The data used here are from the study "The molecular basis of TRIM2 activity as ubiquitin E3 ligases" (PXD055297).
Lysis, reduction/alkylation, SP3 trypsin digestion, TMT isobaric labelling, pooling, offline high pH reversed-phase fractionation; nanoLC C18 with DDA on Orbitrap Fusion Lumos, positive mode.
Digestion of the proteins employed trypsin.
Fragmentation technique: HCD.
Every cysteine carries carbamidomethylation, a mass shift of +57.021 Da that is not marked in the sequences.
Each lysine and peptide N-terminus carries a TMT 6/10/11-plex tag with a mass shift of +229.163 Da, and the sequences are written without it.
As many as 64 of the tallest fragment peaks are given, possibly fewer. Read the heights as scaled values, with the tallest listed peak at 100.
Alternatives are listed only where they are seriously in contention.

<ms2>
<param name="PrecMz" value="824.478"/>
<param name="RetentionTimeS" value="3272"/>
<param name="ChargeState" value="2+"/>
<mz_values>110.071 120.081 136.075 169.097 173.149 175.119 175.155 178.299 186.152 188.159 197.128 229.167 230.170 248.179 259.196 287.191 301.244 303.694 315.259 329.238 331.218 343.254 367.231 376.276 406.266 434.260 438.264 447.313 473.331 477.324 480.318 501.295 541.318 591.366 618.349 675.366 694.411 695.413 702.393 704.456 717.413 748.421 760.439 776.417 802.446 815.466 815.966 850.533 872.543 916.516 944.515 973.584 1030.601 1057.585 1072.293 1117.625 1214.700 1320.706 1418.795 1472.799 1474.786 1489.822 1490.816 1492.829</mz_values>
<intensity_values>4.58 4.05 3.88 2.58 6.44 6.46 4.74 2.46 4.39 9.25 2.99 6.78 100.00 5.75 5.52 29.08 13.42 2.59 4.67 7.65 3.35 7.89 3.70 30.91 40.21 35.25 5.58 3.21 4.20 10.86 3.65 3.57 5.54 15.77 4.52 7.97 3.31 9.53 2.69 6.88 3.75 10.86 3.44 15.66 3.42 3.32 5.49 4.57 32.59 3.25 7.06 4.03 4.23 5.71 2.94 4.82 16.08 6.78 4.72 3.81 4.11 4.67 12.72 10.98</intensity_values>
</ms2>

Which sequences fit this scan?
GFPSGTPALNTK
Probability: 0.99

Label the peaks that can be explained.
376.28 y(1) +K, 477.32 y(2) +T, 591.37 y(3) +N, 704.46 y(4) +L, 872.54 y(6) +PA, 973.58 y(7) +T, 1030.60 y(8) +G, 1117.63 y(9) +S, 1214.70 y(10) +P, 287.19 b(1) +G, 434.26 b(2) +F, 618.35 b(4) +PS, 675.37 b(5) +G, 776.42 b(6) +T, 944.52 b(8) +PA, 1057.59 b(9) +L, 259.20 a(1), 406.27 a(2), 748.42 a(6), 815.47 prec-18^2+, 815.97 prec-17^2+, 169.10 PA internal, 120.08 immonium F, 230.17 intact tag

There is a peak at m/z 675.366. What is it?
Peak at m/z 675.366, assigned b(5): the first 5 residues (GFPSG), charge 1+.

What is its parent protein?
Serine/threonine-protein kinase PAK 2 (Pak2, Q8CIN4, Mus musculus), residues 149 to 160.

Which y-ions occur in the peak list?
y1, y2, y3, y4, y6, y7, y8, y9 and y10.

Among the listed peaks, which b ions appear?
b1, b2, b4, b5, b6, b8 and b9.